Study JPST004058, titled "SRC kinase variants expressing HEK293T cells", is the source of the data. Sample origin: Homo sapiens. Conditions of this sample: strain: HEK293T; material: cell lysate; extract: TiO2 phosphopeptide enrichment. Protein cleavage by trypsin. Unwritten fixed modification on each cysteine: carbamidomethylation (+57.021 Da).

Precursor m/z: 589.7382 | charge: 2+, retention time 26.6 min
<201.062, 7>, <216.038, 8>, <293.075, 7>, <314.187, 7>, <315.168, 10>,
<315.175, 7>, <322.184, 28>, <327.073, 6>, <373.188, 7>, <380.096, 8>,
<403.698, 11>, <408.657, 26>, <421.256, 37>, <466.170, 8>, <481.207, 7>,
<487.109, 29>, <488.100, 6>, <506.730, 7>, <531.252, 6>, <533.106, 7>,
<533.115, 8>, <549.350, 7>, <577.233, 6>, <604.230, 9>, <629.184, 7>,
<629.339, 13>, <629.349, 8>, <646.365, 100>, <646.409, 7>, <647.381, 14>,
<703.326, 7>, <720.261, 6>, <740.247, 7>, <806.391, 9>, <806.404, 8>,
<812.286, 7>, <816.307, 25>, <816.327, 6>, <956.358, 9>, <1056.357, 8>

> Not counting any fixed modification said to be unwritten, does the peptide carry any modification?
Yes, it is modified: phosphorylation on Y2.

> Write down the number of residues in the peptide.
It contains 8 residues.

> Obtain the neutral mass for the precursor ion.
Result 1177.462 Da; calc: (m/z − 1.00728) × 2.

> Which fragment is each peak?
322.184 -> y2 +FR, 421.256 -> y3 +V, 646.365 -> y5 +PQ, 806.404 -> y6 +C, 403.698 -> y6^2+, 533.106 -> b3 +EY[+79.9663]C, 629.339 -> y5-NH3, 315.175 -> y5-NH3^2+

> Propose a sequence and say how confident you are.
1) EY[+79.9663]CPQVFR (firm, 99%)

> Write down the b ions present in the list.
b3.

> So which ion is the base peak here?
m/z: 646.365 | Ion: y5 | Description: the last 5 residues (PQVFR), charge 1+